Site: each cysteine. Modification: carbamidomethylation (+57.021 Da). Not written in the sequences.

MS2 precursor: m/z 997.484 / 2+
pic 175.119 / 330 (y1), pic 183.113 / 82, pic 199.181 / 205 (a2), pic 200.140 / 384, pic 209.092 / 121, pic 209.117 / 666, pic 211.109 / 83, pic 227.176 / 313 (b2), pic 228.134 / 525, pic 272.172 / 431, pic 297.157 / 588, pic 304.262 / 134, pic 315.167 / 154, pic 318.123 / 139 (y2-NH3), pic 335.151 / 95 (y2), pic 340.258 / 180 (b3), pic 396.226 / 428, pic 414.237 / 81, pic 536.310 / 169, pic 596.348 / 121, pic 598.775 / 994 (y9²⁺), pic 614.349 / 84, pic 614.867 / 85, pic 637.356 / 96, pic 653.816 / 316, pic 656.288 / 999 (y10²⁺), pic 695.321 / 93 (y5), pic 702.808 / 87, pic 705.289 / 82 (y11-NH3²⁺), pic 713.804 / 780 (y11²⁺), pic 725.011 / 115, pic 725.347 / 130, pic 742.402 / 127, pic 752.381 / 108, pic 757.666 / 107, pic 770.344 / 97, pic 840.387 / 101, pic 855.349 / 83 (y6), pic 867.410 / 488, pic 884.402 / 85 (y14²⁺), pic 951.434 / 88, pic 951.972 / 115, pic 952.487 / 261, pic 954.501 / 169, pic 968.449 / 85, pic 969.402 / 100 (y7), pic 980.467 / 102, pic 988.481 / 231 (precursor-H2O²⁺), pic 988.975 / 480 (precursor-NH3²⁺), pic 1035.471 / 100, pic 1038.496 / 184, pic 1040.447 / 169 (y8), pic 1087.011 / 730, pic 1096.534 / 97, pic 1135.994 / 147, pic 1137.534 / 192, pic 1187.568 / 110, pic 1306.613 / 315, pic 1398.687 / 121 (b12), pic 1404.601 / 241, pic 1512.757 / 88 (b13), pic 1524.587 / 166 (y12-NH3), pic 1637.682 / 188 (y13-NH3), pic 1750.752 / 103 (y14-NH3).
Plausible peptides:
1. ILLLDDDRANCVNFCR	99%
Modified residues: only the fixed ones | Molecular formula: C83H136N26O27S2 | Theoretical neutral mass: 1992.9510 Da | Backbone bonds with an ion: 13 of 15 | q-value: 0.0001 | Protein: Rhoptry protein ROP9 (TGGT1_243730, S7UG40) | Position in protein: 308-323 | Precursor neutral mass: 1992.953 Da | Residues whose order the peaks leave open: L4-D5

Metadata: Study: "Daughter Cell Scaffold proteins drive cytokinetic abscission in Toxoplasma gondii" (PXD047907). In terms of species, the sample is from Toxoplasma gondii GT1. Experimental condition: material: tachyzoites. The peptides result from digestion with trypsin. Spectra were acquired on Q Exactive.